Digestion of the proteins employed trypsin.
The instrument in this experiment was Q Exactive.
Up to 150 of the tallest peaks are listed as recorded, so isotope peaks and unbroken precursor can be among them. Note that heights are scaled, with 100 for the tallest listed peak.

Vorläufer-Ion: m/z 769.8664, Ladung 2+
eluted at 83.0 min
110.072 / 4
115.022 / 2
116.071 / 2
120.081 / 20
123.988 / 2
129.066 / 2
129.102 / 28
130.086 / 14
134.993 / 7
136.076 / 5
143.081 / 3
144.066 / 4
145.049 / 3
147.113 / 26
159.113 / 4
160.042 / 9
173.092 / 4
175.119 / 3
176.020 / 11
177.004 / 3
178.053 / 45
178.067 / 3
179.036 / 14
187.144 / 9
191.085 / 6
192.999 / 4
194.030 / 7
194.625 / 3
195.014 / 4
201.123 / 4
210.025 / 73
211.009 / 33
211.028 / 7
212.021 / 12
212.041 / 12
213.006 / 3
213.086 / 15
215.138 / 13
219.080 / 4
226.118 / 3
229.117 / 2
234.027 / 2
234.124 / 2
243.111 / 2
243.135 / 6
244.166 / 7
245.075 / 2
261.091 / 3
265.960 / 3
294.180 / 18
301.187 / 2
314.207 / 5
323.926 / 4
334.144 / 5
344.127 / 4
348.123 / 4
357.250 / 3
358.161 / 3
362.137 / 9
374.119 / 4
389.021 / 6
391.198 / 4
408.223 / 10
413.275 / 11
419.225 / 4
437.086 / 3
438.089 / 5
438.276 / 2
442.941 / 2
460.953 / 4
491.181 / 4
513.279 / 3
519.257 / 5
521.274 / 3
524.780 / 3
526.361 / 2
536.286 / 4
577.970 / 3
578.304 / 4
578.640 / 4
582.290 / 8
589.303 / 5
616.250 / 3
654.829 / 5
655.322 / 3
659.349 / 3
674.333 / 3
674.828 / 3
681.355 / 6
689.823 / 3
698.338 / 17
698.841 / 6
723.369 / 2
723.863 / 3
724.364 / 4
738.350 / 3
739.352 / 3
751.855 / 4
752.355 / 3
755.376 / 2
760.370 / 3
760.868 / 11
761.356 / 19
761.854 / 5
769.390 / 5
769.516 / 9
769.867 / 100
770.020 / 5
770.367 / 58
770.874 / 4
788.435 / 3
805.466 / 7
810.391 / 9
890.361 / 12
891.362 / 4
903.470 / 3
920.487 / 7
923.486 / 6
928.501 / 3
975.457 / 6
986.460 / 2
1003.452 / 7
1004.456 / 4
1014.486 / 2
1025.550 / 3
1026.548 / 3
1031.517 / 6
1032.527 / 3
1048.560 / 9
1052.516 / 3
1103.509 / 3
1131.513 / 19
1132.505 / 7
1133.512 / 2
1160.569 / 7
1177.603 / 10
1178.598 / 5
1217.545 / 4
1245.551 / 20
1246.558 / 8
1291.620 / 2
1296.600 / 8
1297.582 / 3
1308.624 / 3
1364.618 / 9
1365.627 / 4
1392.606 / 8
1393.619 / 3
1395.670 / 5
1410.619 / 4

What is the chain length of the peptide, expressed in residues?
14 residues in total.

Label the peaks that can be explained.
147.11 y1, 419.23 y5, 582.29 y6, 681.36 y7, 810.39 y8, 923.49 y9, 1052.52 y10, 1296.60 y12, 243.14 b2, 358.16 b3, 616.25 b5, 1392.61 b13, 129.10 y1-18, 130.09 y1-17, 201.12 y2-17, 215.14 a2, 1364.62 a13, 760.87 precursor-18(2+), 761.36 precursor-17(2+), 769.87 precursor(2+), 136.08 imm. Y, 761.85 precursor-17(2+) 13C, 770.37 precursor(2+) 13C, 770.87 precursor(2+) 13C2, 1365.63 a13 13C, 1393.62 b13 13C

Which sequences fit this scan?
IEDEELEVYGSGAK
Certainty: firm

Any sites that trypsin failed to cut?
None present.

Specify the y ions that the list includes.
y1, y5, y6, y7, y8, y9, y10 and y12.

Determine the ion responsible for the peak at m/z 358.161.
The signal at m/z 358.161 corresponds to b3, namely the first 3 residues (IED), charge 1+.

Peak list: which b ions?
b2, b3, b5 and b13.